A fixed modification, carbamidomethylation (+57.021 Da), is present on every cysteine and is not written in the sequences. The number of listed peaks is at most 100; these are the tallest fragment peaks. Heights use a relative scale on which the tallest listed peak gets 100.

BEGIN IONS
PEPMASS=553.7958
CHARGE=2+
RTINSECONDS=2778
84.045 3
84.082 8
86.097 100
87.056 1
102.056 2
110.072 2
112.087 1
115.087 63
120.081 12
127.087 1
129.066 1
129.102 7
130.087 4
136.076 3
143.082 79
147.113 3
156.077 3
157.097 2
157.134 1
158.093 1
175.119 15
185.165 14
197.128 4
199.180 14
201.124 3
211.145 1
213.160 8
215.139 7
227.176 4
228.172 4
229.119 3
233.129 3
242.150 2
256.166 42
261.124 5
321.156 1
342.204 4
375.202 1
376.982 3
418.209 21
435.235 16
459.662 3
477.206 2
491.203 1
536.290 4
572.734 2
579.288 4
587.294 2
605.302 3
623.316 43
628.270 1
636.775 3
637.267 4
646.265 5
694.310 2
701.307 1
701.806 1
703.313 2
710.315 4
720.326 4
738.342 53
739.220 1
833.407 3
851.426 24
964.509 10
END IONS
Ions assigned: 175.12 is y_1; 435.24 is y_3; 623.32 is y_5; 738.34 is y_6; 851.43 is y_7; 964.51 is y_8; 143.08 is b_1; 256.17 is b_2; 158.09 is y_1-NH3; 321.16 is y_2-NH3; 418.21 is y_3-NH3; 605.30 is y_5-H2O; 720.33 is y_6-H2O; 115.09 is a_1; 228.17 is a_2; 199.18 is int LI-CO; 201.12 is int ID-CO; 227.18 is int LI; 229.12 is int ID; 233.13 is int PY-CO; 261.12 is int PY; 342.20 is int LID; 86.10 is imm L/I; 112.09 is imm R-NH3; 136.08 is imm Y
Candidate: [Carbamyl]-VLIDSTPYR (prob. 99%)
Share of listed intensity explained: 79%
Bond coverage: 6 of 8
Protein match: Small ribosomal subunit protein eS8 (RPS8, P62241)
Position in protein: 102-110
Taxon: Homo sapiens

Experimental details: Derived from Homo sapiens. Sample details: material: lung tissue; clinical group: lung squamous cell carcinoma tumor; method: label-free LC-MS/MS, Q Exactive, basic reversed-phase fractionation; fraction: bRPLC fraction 01. Fragmentation technique: HCD.